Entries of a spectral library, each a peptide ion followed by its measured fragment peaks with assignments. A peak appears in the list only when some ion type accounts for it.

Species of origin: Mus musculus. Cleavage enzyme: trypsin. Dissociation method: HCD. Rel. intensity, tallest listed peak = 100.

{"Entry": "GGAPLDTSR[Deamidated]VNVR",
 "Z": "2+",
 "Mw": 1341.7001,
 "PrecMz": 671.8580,
 "peakList": [[115.051, 8, "b(2)+"], [175.119, 43, "y(1)+"], [186.087, 39, "b(3)+"], [274.188, 7, "y(2)+"], [283.140, 30, "b(4)+"], [326.171, 86, "internal PLD"], [371.204, 8, "y(3)-NH3+"], [388.230, 35, "y(3)+"], [487.299, 33, "y(4)+"], [570.806, 25, "y(10)-NH3++"], [579.318, 26, "y(10)++"], [644.383, 17, "y(5)+"], [714.392, 11, "y(6)-NH3+"], [731.414, 40, "y(6)+"], [832.464, 64, "y(7)+"], [929.482, 10, "y(8)-H2O+"], [930.463, 51, "y(8)-NH3+"], [947.492, 100, "y(8)+"], [1043.549, 26, "y(9)-NH3+"], [1060.571, 25, "y(9)+"], [1157.625, 8, "y(10)+"]]}
Estimated probability: 90%

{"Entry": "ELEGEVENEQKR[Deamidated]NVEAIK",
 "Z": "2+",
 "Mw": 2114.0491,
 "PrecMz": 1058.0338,
 "peakList": [[102.055, 40, "a(1)+"], [129.102, 49, "y(1)-H2O+"], [130.086, 32, "y(1)-NH3+"], [147.113, 83, "y(1)+"], [187.072, 74, "internal EG"], [214.119, 15, "internal NV"], [215.139, 89, "a(2)+"], [225.124, 53, "b(2)-H2O+"], [229.118, 26, "internal EV"], [243.134, 57, "b(2)+"], [260.197, 62, "y(2)+"], [286.140, 16, "internal GEV"], [298.103, 43, "internal EGE-H2O"], [316.114, 54, "internal EGE"], [331.234, 89, "y(3)+"], [343.161, 16, "internal VEN"], [354.166, 40, "b(3)-H2O+"], [372.177, 27, "b(3)+"], [411.187, 39, "b(4)-H2O+"], [414.198, 23, "internal NVEA"], [415.181, 18, "internal EGEV"], [429.198, 23, "b(4)+"], [460.277, 73, "y(4)+"], [530.247, 15, "a(5)+"], [540.231, 62, "b(5)-H2O+"], [558.241, 46, "b(5)+"], [559.346, 27, "y(5)+"], [639.297, 21, "b(6)-H2O+"], [656.366, 14, "y(6)-NH3+"], [657.308, 23, "b(6)+"], [673.389, 100, "y(6)+"], [786.346, 20, "b(7)+"], [830.472, 21, "y(7)+"], [928.458, 15, "y(16)-NH3++"], [958.568, 16, "y(8)+"], [1049.522, 73, "prec-NH3++"], [1441.727, 17, "y(12)-NH3+"]]}
Estimated probability: 90%

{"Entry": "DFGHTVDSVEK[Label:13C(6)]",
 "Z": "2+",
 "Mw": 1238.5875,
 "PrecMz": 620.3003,
 "peakList": [[102.055, 25, "immonium E"], [110.072, 88, "immonium H"], [120.081, 23, "immonium F"], [135.122, 100, "y(1)-H2O+"], [136.106, 37, "y(1)-NH3+"], [153.133, 50, "y(1)+"], [235.108, 39, "a(2)+"], [264.164, 33, "y(2)-H2O+"], [282.175, 27, "y(2)+"], [451.737, 16, "y(8)-H2O++"], [457.182, 16, "b(4)+"], [460.742, 17, "y(8)++"], [468.276, 18, "y(4)+"], [480.249, 16, "y(9)-H2O++"], [611.296, 16, "prec-H2O++"], [682.370, 16, "y(6)+"], [783.418, 36, "y(7)+"], [841.347, 15, "b(8)-H2O+"], [977.505, 13, "y(9)+"]]}
Estimated probability: 99%

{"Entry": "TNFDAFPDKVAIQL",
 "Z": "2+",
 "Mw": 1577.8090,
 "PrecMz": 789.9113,
 "peakList": [[101.071, 14, "immonium Q"], [120.081, 51, "immonium F"], [188.102, 10, "a(2)+"], [198.087, 7, "b(2)-H2O+"], [199.071, 11, "b(2)-NH3+"], [216.097, 100, "b(2)+"], [242.149, 95, "y(2)-H2O+"], [243.134, 56, "y(2)-NH3+"], [260.160, 31, "y(2)+"], [334.138, 23, "internal FDA"], [341.181, 54, "internal PDK"], [363.166, 16, "b(3)+"], [440.250, 26, "internal PDKV"], [461.165, 6, "b(4)-NH3+"], [478.194, 13, "b(4)+"], [488.249, 10, "internal FPDK"], [511.286, 46, "internal PDKVA"], [531.219, 7, "b(5)-H2O+"], [549.230, 15, "b(5)+"], [624.370, 75, "internal PDKVAI"], [678.290, 7, "b(6)-H2O+"], [679.273, 6, "b(6)-NH3+"], [696.298, 14, "b(6)+"], [866.503, 6, "y(8)-NH3+"], [883.523, 35, "y(8)+"], [1030.587, 12, "y(9)+"], [1206.576, 13, "b(11)+"]]}
Estimated probability: 99%

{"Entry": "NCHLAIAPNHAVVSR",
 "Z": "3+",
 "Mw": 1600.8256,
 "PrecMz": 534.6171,
 "peakList": [[110.071, 100, "immonium H"], [141.102, 4, "internal AP-CO"], [143.118, 13, "internal AV-CO"], [157.133, 13, "internal LA-CO"], [169.097, 5, "internal AP"], [171.112, 10, "internal AV"], [175.119, 15, "y(1)+"], [185.128, 15, "internal LA"], [209.103, 4, "internal HA"], [212.103, 7, "internal PN"], [223.155, 10, "internal HL-CO"], [241.074, 5, "internal CH"], [245.124, 6, "y(2)-NH3+"], [251.150, 12, "internal HL"], [262.151, 5, "y(2)+"], [298.212, 5, "internal LAI"], [334.695, 18, "y(6)++"], [337.107, 9, "b(3)-H2O+"], [338.091, 5, "b(3)-NH3+"], [355.118, 24, "b(3)+"], [361.219, 9, "y(3)+"], [391.717, 4, "y(7)++"], [431.729, 13, "y(8)-NH3++"], [440.242, 24, "y(8)++"], [460.287, 32, "y(4)+"], [462.264, 4, "y(13)+++"], [462.598, 5, "y(13)+++ isotope"], [467.249, 5, "y(9)-NH3++"], [468.202, 12, "b(4)+"], [475.761, 14, "y(9)++"], [531.324, 39, "y(5)+"], [539.239, 17, "b(5)+"], [567.821, 7, "y(11)++"], [652.322, 9, "b(6)+"], [668.383, 12, "y(6)+"], [723.359, 8, "b(7)+"], [782.427, 7, "y(7)+"], [862.452, 4, "y(8)-NH3+"], [879.477, 19, "y(8)+"], [950.515, 7, "y(9)+"]]}
Estimated probability: 99%